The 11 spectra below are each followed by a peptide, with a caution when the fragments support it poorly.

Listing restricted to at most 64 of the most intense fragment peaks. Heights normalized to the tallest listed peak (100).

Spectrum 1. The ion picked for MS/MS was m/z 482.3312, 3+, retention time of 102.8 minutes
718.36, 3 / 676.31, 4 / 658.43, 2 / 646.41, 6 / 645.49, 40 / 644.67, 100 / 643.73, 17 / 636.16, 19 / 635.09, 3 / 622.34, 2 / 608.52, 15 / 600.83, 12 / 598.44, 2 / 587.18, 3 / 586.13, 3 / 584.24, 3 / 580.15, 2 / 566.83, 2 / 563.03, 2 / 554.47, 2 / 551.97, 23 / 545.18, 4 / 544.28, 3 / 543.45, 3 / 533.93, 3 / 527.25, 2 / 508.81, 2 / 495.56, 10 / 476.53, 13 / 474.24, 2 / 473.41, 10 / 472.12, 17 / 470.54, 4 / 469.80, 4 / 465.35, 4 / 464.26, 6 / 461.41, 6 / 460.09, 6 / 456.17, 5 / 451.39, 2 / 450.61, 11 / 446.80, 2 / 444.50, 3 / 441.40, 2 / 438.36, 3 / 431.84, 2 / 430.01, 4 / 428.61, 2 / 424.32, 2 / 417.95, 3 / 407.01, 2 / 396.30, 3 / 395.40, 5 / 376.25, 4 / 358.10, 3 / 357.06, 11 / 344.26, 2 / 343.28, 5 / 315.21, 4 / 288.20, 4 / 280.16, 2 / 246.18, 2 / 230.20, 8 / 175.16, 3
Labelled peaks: 376.25 (y1 +K[TMT6plex]), 495.56 (y5²⁺), 551.97 (y6²⁺ +L), 343.28 (b1 +[TMT6plex]-I), 598.44 (b4 +LAA), 357.06 (b5²⁺ +N), 476.53 (precursor-H2O³⁺)
Assignment: [TMT6plex]-ILAANK[TMT6plex]K[TMT6plex] (0.55); or [TMT6plex]-ILAGK[TMT6plex]QK[TMT6plex] (0.10); or anything else (0.35)

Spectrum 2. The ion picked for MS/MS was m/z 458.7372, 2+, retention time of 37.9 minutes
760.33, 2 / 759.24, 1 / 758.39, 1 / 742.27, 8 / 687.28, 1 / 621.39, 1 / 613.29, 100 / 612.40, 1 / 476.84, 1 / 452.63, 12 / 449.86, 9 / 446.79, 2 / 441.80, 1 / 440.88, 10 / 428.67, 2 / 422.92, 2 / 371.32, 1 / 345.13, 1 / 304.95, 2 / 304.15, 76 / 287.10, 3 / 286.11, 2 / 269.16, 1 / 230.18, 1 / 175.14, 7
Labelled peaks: no ion series assigned
Assignment: no peptide assigned

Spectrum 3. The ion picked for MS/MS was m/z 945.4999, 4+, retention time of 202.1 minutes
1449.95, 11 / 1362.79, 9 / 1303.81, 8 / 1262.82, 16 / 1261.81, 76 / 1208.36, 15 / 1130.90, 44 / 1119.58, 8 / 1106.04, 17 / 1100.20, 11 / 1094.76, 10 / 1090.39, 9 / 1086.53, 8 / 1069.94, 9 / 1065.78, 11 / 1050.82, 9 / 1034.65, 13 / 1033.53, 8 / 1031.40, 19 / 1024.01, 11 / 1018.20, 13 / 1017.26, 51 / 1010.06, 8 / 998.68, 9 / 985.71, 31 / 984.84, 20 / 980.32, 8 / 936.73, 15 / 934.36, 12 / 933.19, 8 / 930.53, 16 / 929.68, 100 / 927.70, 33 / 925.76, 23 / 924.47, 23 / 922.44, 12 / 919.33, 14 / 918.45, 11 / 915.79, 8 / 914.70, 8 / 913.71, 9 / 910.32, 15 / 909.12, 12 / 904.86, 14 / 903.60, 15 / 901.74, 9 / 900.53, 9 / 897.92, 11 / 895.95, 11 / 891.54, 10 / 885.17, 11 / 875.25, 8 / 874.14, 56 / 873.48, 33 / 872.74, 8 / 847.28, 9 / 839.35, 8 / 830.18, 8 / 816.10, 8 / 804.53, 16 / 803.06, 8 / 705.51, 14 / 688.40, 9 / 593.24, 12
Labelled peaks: no ion series assigned
Assignment: none found

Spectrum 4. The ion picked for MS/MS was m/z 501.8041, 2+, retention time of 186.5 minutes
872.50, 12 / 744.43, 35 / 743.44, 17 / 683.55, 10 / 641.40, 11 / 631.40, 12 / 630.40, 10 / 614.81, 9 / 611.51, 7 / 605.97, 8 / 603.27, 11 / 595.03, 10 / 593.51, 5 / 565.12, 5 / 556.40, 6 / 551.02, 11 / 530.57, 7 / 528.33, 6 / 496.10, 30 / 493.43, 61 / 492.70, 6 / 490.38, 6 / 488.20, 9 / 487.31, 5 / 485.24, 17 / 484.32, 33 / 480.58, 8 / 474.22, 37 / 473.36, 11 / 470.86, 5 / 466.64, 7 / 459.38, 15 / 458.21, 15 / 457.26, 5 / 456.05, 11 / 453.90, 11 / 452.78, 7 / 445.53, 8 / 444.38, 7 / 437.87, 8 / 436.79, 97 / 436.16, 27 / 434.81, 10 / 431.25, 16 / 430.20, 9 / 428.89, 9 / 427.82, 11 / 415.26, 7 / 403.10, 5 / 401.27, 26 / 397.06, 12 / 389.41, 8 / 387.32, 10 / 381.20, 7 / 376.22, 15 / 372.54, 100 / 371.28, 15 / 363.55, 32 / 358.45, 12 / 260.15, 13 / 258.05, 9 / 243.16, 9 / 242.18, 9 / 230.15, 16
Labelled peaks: no ion series assigned
Assignment: no peptide assigned

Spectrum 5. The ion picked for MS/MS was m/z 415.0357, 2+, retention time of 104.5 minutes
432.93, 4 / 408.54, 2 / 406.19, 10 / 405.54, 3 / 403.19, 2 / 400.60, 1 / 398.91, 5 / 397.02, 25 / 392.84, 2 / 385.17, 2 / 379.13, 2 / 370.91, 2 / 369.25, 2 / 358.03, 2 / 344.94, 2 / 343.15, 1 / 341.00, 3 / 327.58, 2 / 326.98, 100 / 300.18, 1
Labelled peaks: no ion series assigned
Assignment: no peptide assigned

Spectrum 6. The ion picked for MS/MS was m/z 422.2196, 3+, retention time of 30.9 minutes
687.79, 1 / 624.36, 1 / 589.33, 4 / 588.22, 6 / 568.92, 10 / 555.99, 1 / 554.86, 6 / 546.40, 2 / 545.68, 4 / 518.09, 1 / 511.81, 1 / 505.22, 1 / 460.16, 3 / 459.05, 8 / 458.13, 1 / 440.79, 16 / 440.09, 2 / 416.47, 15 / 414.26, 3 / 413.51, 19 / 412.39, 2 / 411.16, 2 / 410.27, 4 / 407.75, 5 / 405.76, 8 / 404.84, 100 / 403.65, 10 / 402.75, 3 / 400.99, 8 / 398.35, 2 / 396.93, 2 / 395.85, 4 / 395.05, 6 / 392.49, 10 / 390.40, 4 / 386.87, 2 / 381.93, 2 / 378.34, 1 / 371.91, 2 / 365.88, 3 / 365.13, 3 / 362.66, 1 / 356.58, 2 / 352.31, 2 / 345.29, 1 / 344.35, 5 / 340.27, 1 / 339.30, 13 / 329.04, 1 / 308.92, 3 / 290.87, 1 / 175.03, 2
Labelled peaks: 339.30 (y6²⁺), 403.65 (y7²⁺ +E), 344.35 (b2 +[TMT6plex]-GG), 588.22 (b4 +DE), 545.68 (b9²⁺), 416.47 (precursor-H2O³⁺)
Assignment: [TMT6plex]-GGDEATSSRR (0.40); or anything else (0.60)

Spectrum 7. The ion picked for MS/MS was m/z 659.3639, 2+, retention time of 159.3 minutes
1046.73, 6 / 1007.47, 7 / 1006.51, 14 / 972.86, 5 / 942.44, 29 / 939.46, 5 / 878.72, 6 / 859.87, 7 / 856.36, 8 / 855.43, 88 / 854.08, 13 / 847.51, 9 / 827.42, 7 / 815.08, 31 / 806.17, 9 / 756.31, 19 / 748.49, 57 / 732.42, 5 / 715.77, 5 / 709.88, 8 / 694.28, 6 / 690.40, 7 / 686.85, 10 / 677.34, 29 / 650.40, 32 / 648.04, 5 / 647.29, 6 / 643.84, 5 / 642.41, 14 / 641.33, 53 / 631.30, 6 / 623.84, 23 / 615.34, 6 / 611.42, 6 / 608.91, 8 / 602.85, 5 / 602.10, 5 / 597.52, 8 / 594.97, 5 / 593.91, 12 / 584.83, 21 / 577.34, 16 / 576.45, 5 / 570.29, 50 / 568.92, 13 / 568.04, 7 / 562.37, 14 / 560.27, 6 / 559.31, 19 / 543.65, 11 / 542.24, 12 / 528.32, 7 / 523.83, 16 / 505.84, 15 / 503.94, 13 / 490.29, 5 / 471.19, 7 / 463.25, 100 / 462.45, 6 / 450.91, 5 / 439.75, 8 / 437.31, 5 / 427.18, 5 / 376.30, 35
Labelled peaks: no ion series assigned
Assignment: unknown

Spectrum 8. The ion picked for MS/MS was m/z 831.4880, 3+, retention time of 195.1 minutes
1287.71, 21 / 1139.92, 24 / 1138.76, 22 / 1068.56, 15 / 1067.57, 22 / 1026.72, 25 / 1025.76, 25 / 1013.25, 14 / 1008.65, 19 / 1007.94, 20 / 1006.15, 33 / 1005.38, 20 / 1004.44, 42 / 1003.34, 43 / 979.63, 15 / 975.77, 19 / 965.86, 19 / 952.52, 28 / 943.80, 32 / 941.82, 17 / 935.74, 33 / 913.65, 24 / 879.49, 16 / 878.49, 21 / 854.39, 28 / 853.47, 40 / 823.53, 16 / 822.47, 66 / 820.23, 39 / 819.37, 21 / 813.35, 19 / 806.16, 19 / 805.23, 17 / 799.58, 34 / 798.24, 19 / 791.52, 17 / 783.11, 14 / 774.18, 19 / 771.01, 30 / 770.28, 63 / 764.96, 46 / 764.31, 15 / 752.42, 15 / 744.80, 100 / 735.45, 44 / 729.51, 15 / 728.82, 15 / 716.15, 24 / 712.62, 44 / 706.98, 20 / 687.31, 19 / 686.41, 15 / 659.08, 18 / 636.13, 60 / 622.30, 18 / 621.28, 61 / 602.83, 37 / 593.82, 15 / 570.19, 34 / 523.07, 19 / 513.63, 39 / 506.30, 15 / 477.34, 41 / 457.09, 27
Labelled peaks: no ion series assigned
Assignment: no reliable match

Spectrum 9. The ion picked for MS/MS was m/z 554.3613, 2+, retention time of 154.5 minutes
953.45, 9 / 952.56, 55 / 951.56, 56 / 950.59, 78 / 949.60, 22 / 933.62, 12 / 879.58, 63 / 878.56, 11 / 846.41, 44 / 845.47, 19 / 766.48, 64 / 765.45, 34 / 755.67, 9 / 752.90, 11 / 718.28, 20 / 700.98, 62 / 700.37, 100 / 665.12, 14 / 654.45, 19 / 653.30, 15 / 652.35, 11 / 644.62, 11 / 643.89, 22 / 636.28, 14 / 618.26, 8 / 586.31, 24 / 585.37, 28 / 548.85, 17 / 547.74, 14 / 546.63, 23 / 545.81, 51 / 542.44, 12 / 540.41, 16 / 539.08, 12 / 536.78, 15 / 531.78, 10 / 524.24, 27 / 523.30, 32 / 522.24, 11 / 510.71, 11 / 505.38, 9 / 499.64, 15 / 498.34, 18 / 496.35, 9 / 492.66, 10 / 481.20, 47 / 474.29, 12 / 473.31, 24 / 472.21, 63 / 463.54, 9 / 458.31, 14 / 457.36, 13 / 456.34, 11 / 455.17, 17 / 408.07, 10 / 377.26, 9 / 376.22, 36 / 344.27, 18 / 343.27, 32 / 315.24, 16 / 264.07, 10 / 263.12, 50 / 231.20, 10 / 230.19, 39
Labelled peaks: no ion series assigned
Assignment: no peptide assigned

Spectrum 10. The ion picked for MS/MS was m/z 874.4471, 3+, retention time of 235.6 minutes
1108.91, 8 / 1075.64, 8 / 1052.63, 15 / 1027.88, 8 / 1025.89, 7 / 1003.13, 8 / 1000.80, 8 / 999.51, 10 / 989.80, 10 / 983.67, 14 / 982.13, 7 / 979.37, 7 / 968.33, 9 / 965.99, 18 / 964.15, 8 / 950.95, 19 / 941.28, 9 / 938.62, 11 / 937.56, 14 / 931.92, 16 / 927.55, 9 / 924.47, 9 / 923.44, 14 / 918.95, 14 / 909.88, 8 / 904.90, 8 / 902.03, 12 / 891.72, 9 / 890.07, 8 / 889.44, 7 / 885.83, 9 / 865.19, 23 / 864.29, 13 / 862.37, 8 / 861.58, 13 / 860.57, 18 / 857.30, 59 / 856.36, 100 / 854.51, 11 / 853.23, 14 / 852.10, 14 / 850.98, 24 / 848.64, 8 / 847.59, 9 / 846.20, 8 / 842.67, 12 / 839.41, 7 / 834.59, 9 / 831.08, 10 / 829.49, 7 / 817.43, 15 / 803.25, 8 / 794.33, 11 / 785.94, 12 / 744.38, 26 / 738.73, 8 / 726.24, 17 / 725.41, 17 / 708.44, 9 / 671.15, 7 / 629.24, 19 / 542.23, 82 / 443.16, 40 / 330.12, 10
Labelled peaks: no ion series assigned
Assignment: none found

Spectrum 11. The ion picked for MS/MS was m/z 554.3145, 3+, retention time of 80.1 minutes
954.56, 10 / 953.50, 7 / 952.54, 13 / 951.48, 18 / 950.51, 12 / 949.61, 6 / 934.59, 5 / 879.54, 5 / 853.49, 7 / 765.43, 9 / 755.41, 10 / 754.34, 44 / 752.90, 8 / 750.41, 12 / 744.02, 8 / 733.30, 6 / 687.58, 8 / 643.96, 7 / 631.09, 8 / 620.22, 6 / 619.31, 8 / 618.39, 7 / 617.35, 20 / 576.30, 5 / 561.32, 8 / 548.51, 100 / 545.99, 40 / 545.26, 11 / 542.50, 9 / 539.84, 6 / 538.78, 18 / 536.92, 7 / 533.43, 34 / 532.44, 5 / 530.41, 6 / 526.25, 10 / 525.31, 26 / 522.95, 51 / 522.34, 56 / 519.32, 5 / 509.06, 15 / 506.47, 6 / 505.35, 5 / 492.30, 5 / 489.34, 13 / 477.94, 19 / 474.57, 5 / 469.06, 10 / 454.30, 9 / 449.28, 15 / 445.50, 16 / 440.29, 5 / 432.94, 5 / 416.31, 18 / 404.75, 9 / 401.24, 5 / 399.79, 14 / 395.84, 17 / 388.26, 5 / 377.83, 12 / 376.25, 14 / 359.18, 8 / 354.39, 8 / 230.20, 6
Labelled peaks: no ion series assigned
Assignment: unidentified

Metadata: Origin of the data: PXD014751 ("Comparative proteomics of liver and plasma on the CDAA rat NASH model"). Species: Rattus norvegicus. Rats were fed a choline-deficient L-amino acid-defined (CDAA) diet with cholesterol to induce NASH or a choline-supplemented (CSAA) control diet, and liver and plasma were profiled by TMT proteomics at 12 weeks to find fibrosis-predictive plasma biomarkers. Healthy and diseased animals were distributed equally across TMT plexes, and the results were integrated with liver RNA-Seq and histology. Recorded for this sample: strain: Han Wistar (RjHan:WI); time: 12 weeks on diet; diet: CDAA and CSAA animals mixed in one TMT plex. Enzyme: trypsin. MS/MS on Orbitrap Fusion Lumos, fragmentation by CID. Low-resolution MS/MS; allow 0.5 m/z on fragment masses.